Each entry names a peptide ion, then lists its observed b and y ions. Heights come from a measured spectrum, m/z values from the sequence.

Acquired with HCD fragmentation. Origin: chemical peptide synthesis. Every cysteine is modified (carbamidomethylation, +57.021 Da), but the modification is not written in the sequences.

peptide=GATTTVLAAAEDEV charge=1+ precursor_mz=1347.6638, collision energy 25
531.277 25 b6
644.361 41 b7
704.310 31 y7
715.398 89 b8
786.436 100 b9
817.394 54 y8
857.473 73 b10
986.515 41 b11
1230.585 37 b13

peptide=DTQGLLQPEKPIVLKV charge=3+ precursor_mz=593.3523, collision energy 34
118.086 21 y1
217.082 83 b2
246.181 100 y2
334.739 8 y6^2+
345.140 9 b3
359.265 32 y3
398.786 7 y7^2+
402.162 29 b4
458.334 12 y4
511.834 85 y9^2+
515.246 8 b5
571.418 2 y5
575.863 6 y10^2+
628.330 4 b6
632.405 15 y11^2+
668.471 34 y6
688.947 8 y12^2+
717.458 42 y13^2+
781.487 11 y14^2+
796.565 11 y7
925.608 5 y8
1022.661 87 y9
1150.719 3 y10
1263.803 2 y11

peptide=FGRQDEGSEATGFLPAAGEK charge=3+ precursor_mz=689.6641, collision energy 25
147.113 4 y1
205.097 2 b2
276.155 1 y2
286.656 7 y6^2+
333.177 6 y3
343.198 3 y7^2+
395.678 1 b7^2+
404.214 5 y4
416.732 1 y8^2+
439.194 5 b8^2+
475.251 2 y5
489.257 1 b4
495.766 8 y10^2+
503.715 28 b9^2+
531.285 2 y11^2+
539.233 34 b10^2+
572.304 100 y6
589.757 21 b11^2+
604.284 6 b5
618.268 16 b12^2+
685.388 36 y7
691.802 13 b13^2+
733.326 9 b6
748.344 7 b14^2+
790.348 6 b7
832.456 31 y8
877.380 9 b8
889.478 77 y9
990.525 39 y10
1006.422 17 b9
1061.563 11 y11
1077.460 23 b10
1178.507 3 b11
1190.605 2 y12
1235.529 6 b12
1382.597 3 b13
1495.681 2 b14

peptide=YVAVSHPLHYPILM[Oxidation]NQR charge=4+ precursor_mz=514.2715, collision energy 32
175.119 10 y1
263.139 50 b2
282.632 1 y4^2+
303.178 6 y2
329.171 1 b6^2+
334.176 9 b3
339.174 8 y5^2+
389.870 4 b10^3+
395.716 3 y6^2+
417.220 30 y3
422.221 3 b11^3+
433.245 1 b4
444.242 100 y7^2+
459.915 1 b12^3+
502.769 47 b9^2+
512.270 11 y12^3+
520.277 3 b5
525.774 17 y8^2+
541.280 9 y13^3+
564.256 53 y4
574.303 6 y14^3+
584.301 23 b10^2+
594.303 12 y9^2+
597.982 33 y15^3+
631.005 6 y16^3+
632.827 7 b11^2+
650.845 3 y10^2+
657.336 4 b6
677.340 91 y5
689.369 7 b12^2+
699.372 41 y11^2+
745.911 2 b13^2+
767.901 7 y12^2+
790.424 19 y6
811.417 24 y13^2+
860.951 6 y14^2+
867.472 4 b8
887.477 88 y7
896.470 4 y15^2+
1004.531 14 b9
1050.540 11 y8
1167.595 2 b10
1187.599 3 y9

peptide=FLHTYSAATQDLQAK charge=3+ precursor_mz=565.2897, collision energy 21
147.113 10 y1
218.150 18 y2
261.160 4 b2
346.208 13 y3
351.693 24 y6^2+
375.184 2 b6^2+
398.219 7 b3
402.217 80 y7^2+
410.703 15 b7^2+
437.735 19 y8^2+
446.222 34 b8^2+
459.293 27 y4
496.745 33 b9^2+
499.266 4 b4
560.775 9 b10^2+
574.320 100 y5
618.288 16 b11^2+
662.330 6 b5
674.830 5 b12^2+
702.378 96 y6
717.355 3 y13^2+
738.859 4 b13^2+
749.362 10 b6
774.378 5 b14^2+
803.426 75 y7
820.399 37 b7
874.463 16 y8
891.436 72 b8
945.500 2 y9
992.484 11 b9
1235.569 2 b11

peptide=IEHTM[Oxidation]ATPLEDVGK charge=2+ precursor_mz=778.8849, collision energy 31
147.113 28 y1
204.134 93 y2
243.134 2 b2
303.203 52 y3
380.193 55 b3
418.230 28 y4
449.210 2 b8^2+
481.241 23 b4
505.752 2 b9^2+
547.272 11 y5
570.274 1 b10^2+
627.787 4 b11^2+
628.276 18 b5
657.822 100 y12^2+
699.313 20 b6
722.343 12 y13^2+
757.409 63 y7
800.361 38 b7
858.457 24 y8
929.494 26 y9
1010.498 9 b9
1076.529 21 y10
1139.540 5 b10
1177.577 26 y11
1254.567 28 b11
1314.636 5 y12
1353.635 10 b12
1410.657 2 b13

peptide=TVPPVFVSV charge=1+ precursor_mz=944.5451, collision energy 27
201.123 1 b2
205.118 1 y2
298.176 1 b3
395.229 1 b4
451.255 1 y4
494.297 1 b5
641.366 5 b6
647.376 1 y6
740.434 9 b7
744.429 100 y7
827.466 2 b8
843.497 1 y8

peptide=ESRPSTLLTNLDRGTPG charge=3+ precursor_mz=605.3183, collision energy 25
173.092 68 y2
244.135 1 y5^2+
274.140 1 y3
279.138 1 b5^2+
329.661 1 b6^2+
358.190 1 y7^2+
373.183 1 b3
386.203 4 b7^2+
415.212 1 y8^2+
442.745 6 b8^2+
465.736 2 y9^2+
487.262 2 y5
493.269 6 b9^2+
522.278 1 y10^2+
550.291 1 b10^2+
602.289 13 y6
606.833 2 b11^2+
629.344 1 y12^2+
658.315 7 b6
715.373 7 y7
742.397 3 b13^2+
770.908 3 b14^2+
771.400 24 b7
799.436 15 y15^2+
821.431 100 b15^2+
829.416 14 y8
884.484 12 b8
930.464 13 y9
985.531 3 b9
1043.548 2 y10
1099.574 2 b10
1327.685 1 b12

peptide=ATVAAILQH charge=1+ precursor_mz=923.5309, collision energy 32
156.077 100 y1
173.092 4 b2
272.160 20 b3
284.135 24 y2
343.198 58 b4
397.219 49 y3
414.235 100 b5
510.303 17 y4
527.319 46 b6
581.341 12 y5
640.403 9 b7
652.378 8 y6
751.446 2 y7
768.461 2 b8

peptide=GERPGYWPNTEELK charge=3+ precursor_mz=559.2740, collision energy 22
147.113 1 y1
260.197 4 y2
330.659 1 b6^2+
343.172 6 b3
367.190 2 y6^2+
415.716 100 y7^2+
423.698 64 b7^2+
472.225 8 b8^2+
497.247 3 b5
508.756 10 y8^2+
518.282 2 y4
529.246 3 b9^2+
579.770 1 b10^2+
619.330 6 y5
660.310 39 b6
667.325 1 y11^2+
708.813 1 b12^2+
733.373 18 y6
745.375 4 y12^2+
830.425 90 y7
846.389 56 b7
1016.505 1 y8

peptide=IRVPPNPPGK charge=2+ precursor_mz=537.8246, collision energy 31
147.113 21 y1
204.134 3 y2
270.192 8 b2
282.187 4 b5^2+
301.187 11 y3
339.208 5 b6^2+
369.261 5 b3
398.240 62 y4
677.409 100 b6
706.388 9 y7

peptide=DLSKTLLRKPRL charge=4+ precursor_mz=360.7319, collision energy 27
132.102 9 y1
229.118 6 b2
288.203 1 y2
299.212 1 y7^3+
332.894 2 y8^3+
335.230 4 y5^2+
375.592 5 y9^3+
385.256 4 y3
391.772 27 y6^2+
404.603 100 y10^3+
442.298 26 y11^3+
448.314 19 y7^2+
498.837 91 y8^2+
513.351 1 y4
562.885 9 y9^2+
606.401 8 y10^2+

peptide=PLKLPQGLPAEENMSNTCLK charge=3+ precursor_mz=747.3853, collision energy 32
147.113 15 y1
211.144 28 b2
260.197 13 y2
275.192 1 b5^2+
339.239 30 b3
367.732 32 b7^2+
420.228 31 y3
424.274 16 b8^2+
452.323 43 b4
472.800 5 b9^2+
508.319 4 b10^2+
521.275 27 y4
549.376 4 b5
572.840 5 b11^2+
635.318 30 y5
677.434 10 b6
694.383 5 b13^2+
697.308 61 y12^2+
722.350 100 y6
734.456 37 b7
753.850 1 y13^2+
759.903 1 b14^2+
847.540 67 b8
853.391 41 y7
894.916 5 y16^2+
967.434 45 y8
1096.476 33 y9
1144.672 4 b11
1225.519 32 y10
1273.715 4 b12
1296.556 20 y11
1387.758 3 b13
1393.609 55 y12
1563.714 2 y14

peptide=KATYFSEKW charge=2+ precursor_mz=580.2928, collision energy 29
200.139 39 b2
205.097 87 y1
301.187 18 b3
333.192 68 y2
462.235 11 y3
464.250 21 b4
478.248 12 b8^2+
549.267 34 y4
611.319 29 b5
696.335 36 y5
698.351 19 b6
827.393 100 b7
859.398 28 y6
955.488 81 b8
960.446 73 y7
1031.483 59 y8